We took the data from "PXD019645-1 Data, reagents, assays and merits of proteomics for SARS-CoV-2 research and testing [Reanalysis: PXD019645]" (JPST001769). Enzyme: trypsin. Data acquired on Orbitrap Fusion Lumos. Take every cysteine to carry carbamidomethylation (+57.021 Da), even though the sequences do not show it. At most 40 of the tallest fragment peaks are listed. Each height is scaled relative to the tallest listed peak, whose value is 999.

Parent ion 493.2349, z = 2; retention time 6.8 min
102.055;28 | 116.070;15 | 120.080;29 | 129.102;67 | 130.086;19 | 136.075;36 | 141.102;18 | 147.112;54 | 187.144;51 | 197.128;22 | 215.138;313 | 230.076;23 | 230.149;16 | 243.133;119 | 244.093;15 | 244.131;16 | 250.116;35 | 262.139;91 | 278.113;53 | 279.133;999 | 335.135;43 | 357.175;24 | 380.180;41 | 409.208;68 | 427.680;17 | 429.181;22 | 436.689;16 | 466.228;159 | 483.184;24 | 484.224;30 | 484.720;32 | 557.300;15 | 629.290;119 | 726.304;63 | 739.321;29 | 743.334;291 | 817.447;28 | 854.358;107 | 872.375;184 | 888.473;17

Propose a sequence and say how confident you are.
{"LENYGFDK": 0.99}

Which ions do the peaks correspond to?
102.055 (imm E), 120.080 (imm F), 129.102 (y1-H2O), 130.086 (y1-NH3), 136.075 (imm Y), 147.112 (y1), 215.138 (a2), 243.133 (b2), 244.093 (int. EN), 244.131 (y2-H2O), 250.116 (int. NY-CO), 262.139 (y2), 278.113 (int. NY), 335.135 (int. NYG), 357.175 (b3), 409.208 (y3), 436.689 (y7 2+), 466.228 (y4), 483.184 (int. YGFD), 484.224 (prec-H2O 2+), 484.720 (prec-NH3 2+), 629.290 (y5), 726.304 (y6-NH3), 743.334 (y6), 854.358 (y7-H2O), 872.375 (y7)

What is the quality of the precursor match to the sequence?
Error 0.0 ppm vs. calculated m/z 493.2349.

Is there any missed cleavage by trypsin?
Zero.

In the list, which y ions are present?
y1, y2, y3, y4, y5, y6 and y7.